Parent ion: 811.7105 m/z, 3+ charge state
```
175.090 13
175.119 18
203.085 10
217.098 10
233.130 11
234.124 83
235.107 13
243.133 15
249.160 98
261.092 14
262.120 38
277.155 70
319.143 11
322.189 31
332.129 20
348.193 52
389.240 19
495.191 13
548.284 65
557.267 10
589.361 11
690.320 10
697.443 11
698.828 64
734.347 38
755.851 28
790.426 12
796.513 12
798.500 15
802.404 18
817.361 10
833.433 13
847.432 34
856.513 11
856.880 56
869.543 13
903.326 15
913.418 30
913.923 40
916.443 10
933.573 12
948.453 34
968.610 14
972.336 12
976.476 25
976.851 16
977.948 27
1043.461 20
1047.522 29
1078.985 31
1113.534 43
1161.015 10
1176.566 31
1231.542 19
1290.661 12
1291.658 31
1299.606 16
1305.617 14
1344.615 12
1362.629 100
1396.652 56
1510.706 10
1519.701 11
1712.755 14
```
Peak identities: internal AM-CO = 175.09 | y1 = 175.12 | internal AM = 203.09 | internal YA = 235.11 | internal EI = 243.13 | a2 = 249.16 | internal ME = 261.09 | b2 = 277.16 | y2 = 322.19 | internal AME = 332.13 | b3 = 348.19 | internal YAME = 495.19 | y4 = 548.28 | y9^2 = 557.27 | y12-NH3^2 = 690.32 | y12^2 = 698.83 | y6 = 734.35 | y13^2 = 755.85 | y7 = 847.43 | y15^2 = 856.88 | y16^2 = 913.42 | y16^2 iso1 = 913.92 | y8 = 976.48 | y17^2 = 977.95 | y18^2 = 1043.46 | y19^2 = 1078.99 | y9 = 1113.53 | y11 = 1299.61 | y12 = 1396.65 | y13 = 1510.71 | y15 = 1712.76
Leading candidate: IYAMEISDNPGEHELGEPEFR [secure, 99%]
Explained intensity: 59% | Measured neutral mass: 2432.110 Da

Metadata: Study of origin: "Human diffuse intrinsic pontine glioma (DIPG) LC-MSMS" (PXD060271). Source species: Homo sapiens. Sample conditions: material: cells; extract: anti-Flag immunoprecipitation. The protease used was trypsin. Fragmentation by HCD; spectra measured on Q Exactive HF.